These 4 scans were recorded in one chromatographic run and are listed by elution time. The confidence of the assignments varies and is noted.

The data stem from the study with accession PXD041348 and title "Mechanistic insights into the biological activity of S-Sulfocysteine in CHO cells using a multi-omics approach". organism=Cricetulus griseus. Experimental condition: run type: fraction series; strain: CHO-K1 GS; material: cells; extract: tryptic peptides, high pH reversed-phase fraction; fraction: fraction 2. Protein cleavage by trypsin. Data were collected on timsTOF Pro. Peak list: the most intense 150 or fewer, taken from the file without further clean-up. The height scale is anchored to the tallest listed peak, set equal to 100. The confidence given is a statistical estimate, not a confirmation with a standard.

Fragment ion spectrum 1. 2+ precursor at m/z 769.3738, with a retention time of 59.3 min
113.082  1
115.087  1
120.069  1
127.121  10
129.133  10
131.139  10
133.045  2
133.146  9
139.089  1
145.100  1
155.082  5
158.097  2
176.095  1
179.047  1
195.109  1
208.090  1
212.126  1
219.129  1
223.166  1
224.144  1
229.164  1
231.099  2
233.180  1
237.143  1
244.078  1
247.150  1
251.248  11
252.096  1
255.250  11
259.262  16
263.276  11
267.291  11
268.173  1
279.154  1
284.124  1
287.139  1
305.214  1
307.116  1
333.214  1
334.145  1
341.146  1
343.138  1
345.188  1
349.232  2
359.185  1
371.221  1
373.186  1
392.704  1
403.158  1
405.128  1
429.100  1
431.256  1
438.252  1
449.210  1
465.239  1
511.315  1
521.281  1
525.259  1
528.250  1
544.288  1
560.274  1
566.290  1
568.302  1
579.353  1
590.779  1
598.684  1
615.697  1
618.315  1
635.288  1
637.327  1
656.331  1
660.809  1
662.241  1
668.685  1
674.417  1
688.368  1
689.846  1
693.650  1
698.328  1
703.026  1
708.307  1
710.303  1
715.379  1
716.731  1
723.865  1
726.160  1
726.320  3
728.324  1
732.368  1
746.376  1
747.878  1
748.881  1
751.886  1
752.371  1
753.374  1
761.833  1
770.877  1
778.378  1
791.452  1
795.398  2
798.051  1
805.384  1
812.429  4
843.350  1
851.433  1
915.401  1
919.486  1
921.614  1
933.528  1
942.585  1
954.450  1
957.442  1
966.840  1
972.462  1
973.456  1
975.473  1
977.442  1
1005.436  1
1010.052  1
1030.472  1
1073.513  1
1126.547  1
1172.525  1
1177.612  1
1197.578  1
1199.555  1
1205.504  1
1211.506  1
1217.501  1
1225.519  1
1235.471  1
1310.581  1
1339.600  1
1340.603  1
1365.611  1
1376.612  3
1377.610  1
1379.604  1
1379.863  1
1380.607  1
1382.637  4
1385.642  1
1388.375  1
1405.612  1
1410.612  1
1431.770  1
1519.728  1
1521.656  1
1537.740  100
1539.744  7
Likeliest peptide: [TMTpro]-C[Carbamidomethyl]TC[Carbamidomethyl]PPGLSGER
Confidence: 60%
Close rivals: n/a
Fragment annotation:
1537.740	prec
131.139	reporter ion
127.121	reporter ion
129.133	reporter ion
133.146	reporter ion
812.429	y8
726.320	b3
795.398	y8-NH3
287.139	y2-NH3
972.462	y9
698.328	a3
715.379	y7
566.290	b2
1073.513	y10
618.315	y6
465.239	b1
954.450	y9-H2O
977.442	b6
708.307	b3-H2O
528.250	y10-H2O 2+
305.214	intact tag

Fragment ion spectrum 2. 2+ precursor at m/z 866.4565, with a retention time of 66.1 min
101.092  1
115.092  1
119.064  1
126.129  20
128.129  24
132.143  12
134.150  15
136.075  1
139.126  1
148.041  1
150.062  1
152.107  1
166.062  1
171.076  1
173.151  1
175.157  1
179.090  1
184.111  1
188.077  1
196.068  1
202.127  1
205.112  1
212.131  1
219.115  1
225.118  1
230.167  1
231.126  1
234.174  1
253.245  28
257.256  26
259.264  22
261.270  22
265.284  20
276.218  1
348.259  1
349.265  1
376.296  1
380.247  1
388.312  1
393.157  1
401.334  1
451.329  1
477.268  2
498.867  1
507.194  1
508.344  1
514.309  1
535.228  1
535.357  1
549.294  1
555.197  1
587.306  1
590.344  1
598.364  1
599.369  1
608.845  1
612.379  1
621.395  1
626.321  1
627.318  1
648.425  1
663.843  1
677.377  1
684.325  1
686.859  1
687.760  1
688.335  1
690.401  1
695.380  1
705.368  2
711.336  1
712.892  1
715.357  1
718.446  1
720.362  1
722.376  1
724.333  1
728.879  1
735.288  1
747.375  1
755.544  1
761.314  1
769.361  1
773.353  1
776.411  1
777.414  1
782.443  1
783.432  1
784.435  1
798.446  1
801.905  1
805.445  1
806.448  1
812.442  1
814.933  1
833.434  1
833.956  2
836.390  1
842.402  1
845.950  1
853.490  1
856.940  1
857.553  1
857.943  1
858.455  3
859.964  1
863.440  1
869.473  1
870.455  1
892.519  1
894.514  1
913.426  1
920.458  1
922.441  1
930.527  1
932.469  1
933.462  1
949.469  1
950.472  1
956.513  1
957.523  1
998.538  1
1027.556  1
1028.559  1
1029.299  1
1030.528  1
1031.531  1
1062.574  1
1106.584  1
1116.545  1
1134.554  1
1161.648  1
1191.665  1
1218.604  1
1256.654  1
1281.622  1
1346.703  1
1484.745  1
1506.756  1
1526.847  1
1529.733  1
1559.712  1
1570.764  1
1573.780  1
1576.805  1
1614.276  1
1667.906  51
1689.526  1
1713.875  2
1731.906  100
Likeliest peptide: [TMTpro]-GDLDASSPSM[Oxidation]K[TMTpro]
Confidence: 90%
Close rivals: n/a
Fragment annotation:
1731.906	prec
128.129	reporter ion
126.129	reporter ion
134.150	reporter ion
132.143	reporter ion
705.368	b4
477.268	b2
863.440	b6
718.446	y4-CH4SO
782.443	y4
677.377	a4
932.469	b7-H2O
1027.556	y7
776.411	b5
1134.554	b9
590.344	b3
777.414	b5 isotope
869.473	y5
956.513	y6
598.364	y2
1028.559	y7 isotope
1116.545	b9-H2O

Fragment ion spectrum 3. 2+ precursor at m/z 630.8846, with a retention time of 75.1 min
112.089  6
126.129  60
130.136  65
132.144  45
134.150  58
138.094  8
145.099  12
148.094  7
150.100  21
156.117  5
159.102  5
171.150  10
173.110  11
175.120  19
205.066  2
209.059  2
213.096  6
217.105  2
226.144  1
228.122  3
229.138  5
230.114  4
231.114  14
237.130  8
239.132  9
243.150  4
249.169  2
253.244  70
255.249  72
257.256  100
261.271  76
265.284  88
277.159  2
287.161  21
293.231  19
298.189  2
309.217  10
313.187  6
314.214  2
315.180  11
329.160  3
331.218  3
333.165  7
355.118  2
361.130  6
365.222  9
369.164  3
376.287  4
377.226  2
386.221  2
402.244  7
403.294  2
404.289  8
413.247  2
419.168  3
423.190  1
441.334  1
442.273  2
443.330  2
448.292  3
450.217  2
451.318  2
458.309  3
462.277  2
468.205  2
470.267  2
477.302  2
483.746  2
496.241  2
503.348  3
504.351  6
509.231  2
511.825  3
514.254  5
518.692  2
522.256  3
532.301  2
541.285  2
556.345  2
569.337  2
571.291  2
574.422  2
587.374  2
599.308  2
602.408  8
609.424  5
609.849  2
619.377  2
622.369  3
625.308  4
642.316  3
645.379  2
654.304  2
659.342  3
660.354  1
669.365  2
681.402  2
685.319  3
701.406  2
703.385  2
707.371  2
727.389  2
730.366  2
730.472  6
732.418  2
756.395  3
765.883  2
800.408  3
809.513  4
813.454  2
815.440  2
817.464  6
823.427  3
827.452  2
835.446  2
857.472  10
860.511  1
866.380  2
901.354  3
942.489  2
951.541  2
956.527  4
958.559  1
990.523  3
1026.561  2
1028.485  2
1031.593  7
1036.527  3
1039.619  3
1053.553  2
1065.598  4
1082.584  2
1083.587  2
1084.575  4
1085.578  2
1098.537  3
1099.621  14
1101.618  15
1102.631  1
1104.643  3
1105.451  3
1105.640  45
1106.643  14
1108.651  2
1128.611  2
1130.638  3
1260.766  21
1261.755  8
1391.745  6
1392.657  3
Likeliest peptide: [TMTpro]-VVVQENLR
Confidence: 90%
Close rivals: n/a
Fragment annotation:
130.136	reporter ion
126.129	reporter ion
134.150	reporter ion
132.144	reporter ion
175.120	y1
857.472	y7
602.408	b3
404.289	b1
402.244	y3
730.472	b4
514.254	y4-NH3
956.527	b6-NH3
376.287	a1
503.348	b2
642.316	y5-NH3
622.369	prec-NH3 2+
659.342	y5
574.422	a3

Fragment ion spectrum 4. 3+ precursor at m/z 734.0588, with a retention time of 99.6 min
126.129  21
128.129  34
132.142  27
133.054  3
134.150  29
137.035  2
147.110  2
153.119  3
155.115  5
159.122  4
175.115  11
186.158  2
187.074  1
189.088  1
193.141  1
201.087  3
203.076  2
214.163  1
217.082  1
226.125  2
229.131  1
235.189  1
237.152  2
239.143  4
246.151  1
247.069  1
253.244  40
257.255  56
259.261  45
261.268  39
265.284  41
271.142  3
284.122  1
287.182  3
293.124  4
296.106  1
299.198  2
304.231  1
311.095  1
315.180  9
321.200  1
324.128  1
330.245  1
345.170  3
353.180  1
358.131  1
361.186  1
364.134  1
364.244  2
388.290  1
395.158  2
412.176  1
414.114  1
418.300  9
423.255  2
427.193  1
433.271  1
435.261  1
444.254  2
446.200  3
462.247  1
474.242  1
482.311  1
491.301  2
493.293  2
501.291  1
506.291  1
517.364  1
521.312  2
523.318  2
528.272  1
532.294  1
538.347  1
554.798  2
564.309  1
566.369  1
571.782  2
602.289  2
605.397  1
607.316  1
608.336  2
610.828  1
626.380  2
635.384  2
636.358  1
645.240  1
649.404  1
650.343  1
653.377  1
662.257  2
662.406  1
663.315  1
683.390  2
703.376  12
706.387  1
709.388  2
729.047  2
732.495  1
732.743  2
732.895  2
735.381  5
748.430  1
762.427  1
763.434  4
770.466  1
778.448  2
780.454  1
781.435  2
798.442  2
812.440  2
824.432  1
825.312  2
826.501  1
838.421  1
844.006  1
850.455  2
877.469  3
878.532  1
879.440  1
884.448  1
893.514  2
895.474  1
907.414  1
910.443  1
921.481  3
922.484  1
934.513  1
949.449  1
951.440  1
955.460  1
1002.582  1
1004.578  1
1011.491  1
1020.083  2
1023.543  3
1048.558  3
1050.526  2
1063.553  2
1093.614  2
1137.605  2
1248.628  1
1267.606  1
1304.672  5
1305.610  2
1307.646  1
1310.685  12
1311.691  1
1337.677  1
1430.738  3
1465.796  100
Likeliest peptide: [TMTpro]-MQALEPYPANENSK[TMTpro]
Confidence: 90%
Close rivals: n/a
Fragment annotation:
128.129	reporter ion
134.150	reporter ion
132.142	reporter ion
126.129	reporter ion
877.469	b5
781.435	y4
1063.553	y7
895.474	y5
538.347	y2
748.430	b4
564.309	b2